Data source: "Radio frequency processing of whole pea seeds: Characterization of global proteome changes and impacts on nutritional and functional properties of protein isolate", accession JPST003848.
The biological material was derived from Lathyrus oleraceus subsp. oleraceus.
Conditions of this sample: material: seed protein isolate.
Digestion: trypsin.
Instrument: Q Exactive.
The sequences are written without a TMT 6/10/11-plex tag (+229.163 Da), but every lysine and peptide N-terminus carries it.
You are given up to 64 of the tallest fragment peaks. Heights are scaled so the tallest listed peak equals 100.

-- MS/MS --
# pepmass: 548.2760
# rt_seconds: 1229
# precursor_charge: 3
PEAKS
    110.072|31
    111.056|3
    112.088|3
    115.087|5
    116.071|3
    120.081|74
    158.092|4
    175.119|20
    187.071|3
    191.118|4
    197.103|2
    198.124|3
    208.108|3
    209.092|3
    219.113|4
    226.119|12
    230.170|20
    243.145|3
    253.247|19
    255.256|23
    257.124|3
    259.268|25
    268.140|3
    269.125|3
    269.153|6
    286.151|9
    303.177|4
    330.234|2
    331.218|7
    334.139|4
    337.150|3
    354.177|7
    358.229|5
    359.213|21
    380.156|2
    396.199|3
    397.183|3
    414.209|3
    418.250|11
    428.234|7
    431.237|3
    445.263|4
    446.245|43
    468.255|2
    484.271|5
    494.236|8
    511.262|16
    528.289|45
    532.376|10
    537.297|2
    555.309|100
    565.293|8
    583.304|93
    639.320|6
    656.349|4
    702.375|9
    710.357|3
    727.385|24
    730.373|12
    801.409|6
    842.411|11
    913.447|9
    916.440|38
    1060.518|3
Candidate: Q(+0.98)SHFADAQPQQR (prob. 0.95)
Modifications: deamidation on Q1 | Precursor mass error: -0.0 ppm | Share of listed intensity explained: 83% | Neutral mass: 1641.806 Da | Residues whose order the peaks leave open: none
Identified fragments: 555.309 a3, 583.304 b3, 120.081 immonium F, 528.289 y4, 446.245 b2, 916.440 b6, 110.072 immonium H, 727.385 y6, 359.213 b1, 175.119 y1, 230.170 whole tag, 511.262 y4-NH3, 730.373 b4, 226.119 QP internal, 418.250 a2, 842.411 y7, 913.447 y8, 702.375 a4, 286.151 y2-NH3, 494.236 b7 2+, 565.293 b3-H2O, 331.218 a1, 354.177 y9 3+, 428.234 b2-H2O, 801.409 b5, 639.320 y5-NH3, 158.092 y1-NH3, 656.349 y5, 334.139 FAD internal, 303.177 y2, 191.118 FA-CO internal, 219.113 FA internal, 431.237 y3, 414.209 y3-NH3, 112.088 immonium R-NH3, 198.124 QP-CO internal, 257.124 QQ internal, 710.357 y6-NH3, 187.071 AD internal, 1060.518 y9